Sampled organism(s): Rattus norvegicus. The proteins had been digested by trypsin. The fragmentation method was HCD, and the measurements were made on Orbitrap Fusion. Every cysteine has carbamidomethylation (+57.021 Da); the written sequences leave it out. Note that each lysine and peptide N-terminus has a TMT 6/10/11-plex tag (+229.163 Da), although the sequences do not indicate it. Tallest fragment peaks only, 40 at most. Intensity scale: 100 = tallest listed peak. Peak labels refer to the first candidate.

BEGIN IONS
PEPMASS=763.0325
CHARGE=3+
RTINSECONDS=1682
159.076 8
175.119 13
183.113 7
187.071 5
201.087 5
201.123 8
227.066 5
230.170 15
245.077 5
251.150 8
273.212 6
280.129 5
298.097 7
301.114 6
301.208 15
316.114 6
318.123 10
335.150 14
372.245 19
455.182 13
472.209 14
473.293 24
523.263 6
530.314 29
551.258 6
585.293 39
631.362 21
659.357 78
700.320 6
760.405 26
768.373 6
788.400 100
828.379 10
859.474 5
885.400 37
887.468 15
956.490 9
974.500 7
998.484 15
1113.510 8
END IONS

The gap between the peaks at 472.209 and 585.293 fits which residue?
The peaks are 113.084 apart, matching leucine or isoleucine (L/I) with residue mass 113.084.

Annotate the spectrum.
mz,ion
175.12,y1+ +R
335.15,y2+ +C
472.21,y3+ +H
585.29,y4+ +L
700.32,y5+ +D
828.38,y7+ +GA
885.40,y8+ +G
998.48,y9+ +L
1113.51,y10+ +D
301.21,b1+ +A
372.25,b2+ +A
473.29,b3+ +T
530.31,b4+ +G
659.36,b5+ +E
788.40,b6+ +E
887.47,b7+ +V
974.50,b8+ +S
318.12,y2-NH3+
455.18,y3-NH3+
956.49,b8-H2O+
273.21,a1+
631.36,a5+
760.41,a6+
859.47,a7+
159.08,internal TG
187.07,internal GE
201.09,internal AE
227.07,internal ED-H2O
245.08,internal ED
251.15,internal LH
298.10,internal HC
301.11,internal GGAD
316.11,internal GEE
230.17,intact tag

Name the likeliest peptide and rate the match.
AATGEEVSAEDLGGADLHCR
Estimated confidence: very strong, 99%
Alternative assignments: none

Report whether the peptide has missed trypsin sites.
No missed cleavages.